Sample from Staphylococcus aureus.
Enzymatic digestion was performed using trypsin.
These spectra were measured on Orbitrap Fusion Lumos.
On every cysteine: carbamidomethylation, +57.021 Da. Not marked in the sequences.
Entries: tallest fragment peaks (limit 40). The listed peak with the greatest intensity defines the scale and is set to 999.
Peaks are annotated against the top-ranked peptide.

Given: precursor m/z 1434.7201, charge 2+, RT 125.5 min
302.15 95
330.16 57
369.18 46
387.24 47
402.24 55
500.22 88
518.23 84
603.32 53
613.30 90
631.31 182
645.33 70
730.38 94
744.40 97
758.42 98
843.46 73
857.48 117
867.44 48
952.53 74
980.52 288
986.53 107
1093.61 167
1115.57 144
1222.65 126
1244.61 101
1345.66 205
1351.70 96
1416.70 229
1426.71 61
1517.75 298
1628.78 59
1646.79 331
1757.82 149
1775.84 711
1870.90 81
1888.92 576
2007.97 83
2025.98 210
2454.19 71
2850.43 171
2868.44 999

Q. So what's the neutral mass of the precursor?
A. Computed: 2867.426 Da. Method: (m/z − 1.00728) × 2.

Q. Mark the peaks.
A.
402.24,y(3) +LNR
645.33,y(5) +NE
758.42,y(6) +L
857.48,y(7) +V
986.53,y(8) +E
1115.57,y(9) +E
1244.61,y(10) +E
1345.66,y(11) +T
1416.70,y(12) +A
1517.75,y(13) +T
1646.79,y(14) +E
1775.84,y(15) +E
1888.92,y(16) +L
2025.98,y(17) +H
2454.19,y(21)
302.15,b(3) +IGM
631.31,b(6) +ISE
744.40,b(7) +I
843.46,b(8) +V
980.52,b(9) +H
1093.61,b(10) +L
1222.65,b(11) +E
1351.70,b(12) +E
1628.78,y(14)-H2O
1757.82,y(15)-H2O
1870.90,y(16)-H2O
2007.97,y(17)-H2O
613.30,b(6)-H2O
603.32,a(6)
952.53,a(9)
2868.44,precursor
330.16,internal ISE

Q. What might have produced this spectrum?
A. IGMISEIVHLEETATEEEVLNELNR [99%]

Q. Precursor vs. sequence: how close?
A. Since the calculated m/z is 1434.7184, the error works out to +1.2 ppm.

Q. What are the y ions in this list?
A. y3, y5, y6, y7, y8, y9, y10, y11, y12, y13, y14, y15, y16, y17 and y21.

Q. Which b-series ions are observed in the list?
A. b3, b6, b7, b8, b9, b10, b11 and b12.

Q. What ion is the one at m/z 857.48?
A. The peak at m/z 857.48 is assigned to y(7), which represents the last 7 residues (VLNELNR), charge 1+.